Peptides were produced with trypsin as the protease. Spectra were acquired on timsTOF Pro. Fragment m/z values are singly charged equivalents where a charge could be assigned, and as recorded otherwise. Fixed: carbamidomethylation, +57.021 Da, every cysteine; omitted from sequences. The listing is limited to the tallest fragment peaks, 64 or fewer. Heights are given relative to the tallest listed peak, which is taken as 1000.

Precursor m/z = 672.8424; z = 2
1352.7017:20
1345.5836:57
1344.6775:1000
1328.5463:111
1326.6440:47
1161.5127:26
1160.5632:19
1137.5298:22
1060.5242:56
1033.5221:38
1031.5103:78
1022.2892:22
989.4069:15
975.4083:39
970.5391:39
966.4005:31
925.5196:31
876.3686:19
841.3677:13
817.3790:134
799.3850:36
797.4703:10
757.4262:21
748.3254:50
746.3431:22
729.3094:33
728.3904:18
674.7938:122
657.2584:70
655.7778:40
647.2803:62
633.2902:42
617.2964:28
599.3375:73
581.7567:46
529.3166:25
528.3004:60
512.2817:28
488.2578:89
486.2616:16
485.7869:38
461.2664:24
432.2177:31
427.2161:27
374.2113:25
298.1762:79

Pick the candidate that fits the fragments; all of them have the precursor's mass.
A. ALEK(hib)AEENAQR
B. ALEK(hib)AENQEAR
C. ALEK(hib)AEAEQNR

Pick A, ALEK(hib)AEENAQR. Matches (b and y ions) = 10 for A, 8 for B and 8 for C.

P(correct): 90%
Peak identities:
374.21	y3
488.26	y4
617.30	y5
746.34	y6
817.38	y7
1031.51	y8
1160.56	y9
528.30	b4
599.34	b5
728.39	b6
729.31	y6-NH3
1344.68	precursor